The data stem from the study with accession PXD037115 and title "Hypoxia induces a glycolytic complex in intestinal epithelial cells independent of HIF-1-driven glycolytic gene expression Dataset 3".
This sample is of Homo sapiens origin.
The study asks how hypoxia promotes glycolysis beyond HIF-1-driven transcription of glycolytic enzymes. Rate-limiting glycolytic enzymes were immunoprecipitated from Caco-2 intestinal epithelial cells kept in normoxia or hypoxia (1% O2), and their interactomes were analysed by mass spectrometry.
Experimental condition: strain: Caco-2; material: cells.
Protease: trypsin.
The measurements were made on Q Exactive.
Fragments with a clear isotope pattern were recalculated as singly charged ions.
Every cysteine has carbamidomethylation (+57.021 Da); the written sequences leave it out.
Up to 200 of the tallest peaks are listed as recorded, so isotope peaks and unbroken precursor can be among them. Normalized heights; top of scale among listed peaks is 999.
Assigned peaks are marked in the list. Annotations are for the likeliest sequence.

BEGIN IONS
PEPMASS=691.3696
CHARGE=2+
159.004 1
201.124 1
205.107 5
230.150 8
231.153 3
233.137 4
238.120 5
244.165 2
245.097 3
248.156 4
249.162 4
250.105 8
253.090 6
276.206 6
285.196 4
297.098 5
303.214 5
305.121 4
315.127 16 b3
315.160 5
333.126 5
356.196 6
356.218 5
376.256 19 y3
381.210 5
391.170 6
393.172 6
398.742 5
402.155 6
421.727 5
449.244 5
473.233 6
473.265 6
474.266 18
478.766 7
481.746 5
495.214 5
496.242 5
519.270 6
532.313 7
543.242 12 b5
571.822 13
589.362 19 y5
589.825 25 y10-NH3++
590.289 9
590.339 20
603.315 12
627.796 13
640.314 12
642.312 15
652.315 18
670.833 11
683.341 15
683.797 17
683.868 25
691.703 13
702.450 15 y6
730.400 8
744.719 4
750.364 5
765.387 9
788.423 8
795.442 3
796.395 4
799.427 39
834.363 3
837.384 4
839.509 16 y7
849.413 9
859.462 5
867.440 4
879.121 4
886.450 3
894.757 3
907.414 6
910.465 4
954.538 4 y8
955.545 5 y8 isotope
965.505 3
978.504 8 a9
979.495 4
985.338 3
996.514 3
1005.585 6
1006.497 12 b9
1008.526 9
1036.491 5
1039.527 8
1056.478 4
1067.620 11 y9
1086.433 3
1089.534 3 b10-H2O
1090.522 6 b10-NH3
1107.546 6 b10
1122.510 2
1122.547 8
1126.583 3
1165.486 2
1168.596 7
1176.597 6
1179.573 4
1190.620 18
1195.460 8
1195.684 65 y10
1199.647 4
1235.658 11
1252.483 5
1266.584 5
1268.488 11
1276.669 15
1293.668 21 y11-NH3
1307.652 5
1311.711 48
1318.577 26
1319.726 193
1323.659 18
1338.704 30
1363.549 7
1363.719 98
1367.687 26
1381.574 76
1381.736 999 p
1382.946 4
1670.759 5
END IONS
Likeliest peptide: ADQLDHLNVTKK
Certainty: 90%
Modified residues: none; Share of listed intensity explained: 51%; Source protein: Large ribosomal subunit protein mL63 (MRPL57, Q9BQC6); Protein's organism: Homo sapiens; Measured neutral mass: 1380.725 Da; Cleavage: one end was not made by the enzyme; Order taken from the database: A1-D2, N8-V9